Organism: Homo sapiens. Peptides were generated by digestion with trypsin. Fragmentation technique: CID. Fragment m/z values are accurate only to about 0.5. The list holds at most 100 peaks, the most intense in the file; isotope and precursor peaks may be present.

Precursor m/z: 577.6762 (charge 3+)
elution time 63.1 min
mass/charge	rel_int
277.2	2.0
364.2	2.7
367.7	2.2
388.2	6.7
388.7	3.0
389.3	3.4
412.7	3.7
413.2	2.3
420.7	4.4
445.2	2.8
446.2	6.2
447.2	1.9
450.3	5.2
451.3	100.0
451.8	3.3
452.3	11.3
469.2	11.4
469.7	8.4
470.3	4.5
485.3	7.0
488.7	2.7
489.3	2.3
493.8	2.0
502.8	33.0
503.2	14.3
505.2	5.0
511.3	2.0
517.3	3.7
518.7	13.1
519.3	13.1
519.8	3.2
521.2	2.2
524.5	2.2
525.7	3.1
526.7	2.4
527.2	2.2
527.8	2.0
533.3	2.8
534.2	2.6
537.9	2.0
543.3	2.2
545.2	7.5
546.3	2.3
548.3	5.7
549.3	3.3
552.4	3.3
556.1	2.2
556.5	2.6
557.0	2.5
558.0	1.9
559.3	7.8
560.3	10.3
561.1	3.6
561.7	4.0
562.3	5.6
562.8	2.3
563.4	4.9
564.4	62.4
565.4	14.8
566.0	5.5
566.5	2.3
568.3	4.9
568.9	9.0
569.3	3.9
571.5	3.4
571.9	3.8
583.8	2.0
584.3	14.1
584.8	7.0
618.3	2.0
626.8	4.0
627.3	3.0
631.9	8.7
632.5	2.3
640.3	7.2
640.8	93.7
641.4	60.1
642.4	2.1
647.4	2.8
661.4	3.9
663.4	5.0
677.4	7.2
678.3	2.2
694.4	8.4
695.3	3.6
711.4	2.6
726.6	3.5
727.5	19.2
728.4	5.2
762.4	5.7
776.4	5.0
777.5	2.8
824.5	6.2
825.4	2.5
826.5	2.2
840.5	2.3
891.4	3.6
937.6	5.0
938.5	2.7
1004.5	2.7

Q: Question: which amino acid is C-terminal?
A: It is lysine (K).

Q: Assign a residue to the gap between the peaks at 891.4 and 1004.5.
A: The spacing comes out at 113.1. That corresponds to leucine or isoleucine (L/I), residue mass 113.1.

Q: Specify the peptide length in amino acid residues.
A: The peptide has 9 residues.

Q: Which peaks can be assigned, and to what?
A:
m/z 451.3: y1
m/z 564.4: y2
m/z 727.5: y3
m/z 840.5: y4
m/z 548.3: b2
m/z 663.4: b3
m/z 762.4: b4
m/z 891.4: b5
m/z 1004.5: b6
m/z 502.8: b6 2+
m/z 584.3: b7 2+
m/z 640.8: b8 2+
m/z 631.9: b8-H2O 2+
m/z 565.4: y2 13C
m/z 728.4: y3 13C

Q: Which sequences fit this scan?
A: DK(tmtpro)DVELYLK(tmtpro), high, 99%

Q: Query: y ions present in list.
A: y1, y2, y3 and y4.

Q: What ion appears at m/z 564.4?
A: The ion y2 gives the peak at m/z 564.4; it corresponds to the last 2 residues (LK), charge 1+.

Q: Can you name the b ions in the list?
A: b2, b3, b4, b5, b6, b7 and b8.

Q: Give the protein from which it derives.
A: TBC1 domain family member 13 (TBC1D13, Q9NVG8), residues 297 to 305.